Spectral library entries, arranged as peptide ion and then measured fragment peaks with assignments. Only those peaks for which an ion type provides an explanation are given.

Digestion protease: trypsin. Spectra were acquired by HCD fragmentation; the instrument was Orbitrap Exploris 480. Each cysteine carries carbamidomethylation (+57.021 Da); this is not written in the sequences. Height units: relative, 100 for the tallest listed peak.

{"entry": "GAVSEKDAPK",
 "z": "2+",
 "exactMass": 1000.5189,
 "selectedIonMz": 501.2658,
 "productMz": [129.066, 129.102, 147.114, 228.135, 244.167, 315.204, 387.703, 437.240, 558.327, 687.366, 756.384, 758.364, 774.399, 873.471],
 "h": [13, 19, 17, 8, 28, 24, 23, 25, 13, 24, 11, 17, 100, 20],
 "annotation": ["b2", "y1-H2O", "y1", "b3", "y2", "y3", "y7++", "y8++", "y5", "y6", "y7-H2O", "b8", "y7", "y8"]}
Match confidence: secure, 99%